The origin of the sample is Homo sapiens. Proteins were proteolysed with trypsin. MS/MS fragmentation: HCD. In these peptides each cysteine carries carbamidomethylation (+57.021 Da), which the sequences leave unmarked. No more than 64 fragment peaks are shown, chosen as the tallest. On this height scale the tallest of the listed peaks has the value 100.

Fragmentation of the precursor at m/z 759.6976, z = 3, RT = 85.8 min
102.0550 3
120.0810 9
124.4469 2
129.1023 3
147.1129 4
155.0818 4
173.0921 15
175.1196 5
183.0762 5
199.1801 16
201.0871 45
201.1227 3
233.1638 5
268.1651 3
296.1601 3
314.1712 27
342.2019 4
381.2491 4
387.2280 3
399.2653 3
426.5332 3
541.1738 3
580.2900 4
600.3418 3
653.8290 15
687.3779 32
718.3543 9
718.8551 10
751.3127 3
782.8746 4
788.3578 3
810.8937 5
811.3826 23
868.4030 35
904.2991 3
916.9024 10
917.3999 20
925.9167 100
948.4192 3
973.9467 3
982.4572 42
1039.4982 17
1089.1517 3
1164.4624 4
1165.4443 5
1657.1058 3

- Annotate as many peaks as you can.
  y1 +R 175.1196
y5 600.3418
y6 +S 687.3779
y11²⁺ 580.2900
y12²⁺ +F 653.8290
y13²⁺ +E 718.3543
y14²⁺ +E 782.8746
y15²⁺ +G 811.3826
y16²⁺ +N 868.4030
y17²⁺ +D 925.9167
y18²⁺ +I 982.4572
b2 +EA 201.0871
b3 +L 314.1712
y17-NH3²⁺ 917.3999
y18-NH3²⁺ 973.9467
b2-H2O 183.0762
b3-H2O 296.1601
a1 102.0550
a2 173.0921
IS internal 201.1227
LID internal 342.2019
imm. F 120.0810
y13²⁺ 13C 718.8551

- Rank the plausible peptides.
  EALIDNGEEFSGRGN(+0.98)SPISQR
Match confidence: very strong

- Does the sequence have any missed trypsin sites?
  1 left uncut: after R13.

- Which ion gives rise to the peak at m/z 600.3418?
  What appears at m/z 600.3418 is y5, namely the last 5 residues (PISQR), charge 1+.

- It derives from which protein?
  Cytochrome P450 2C8 (CYP2C8, P10632), residues 85 to 105.

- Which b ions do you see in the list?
  b2 and b3.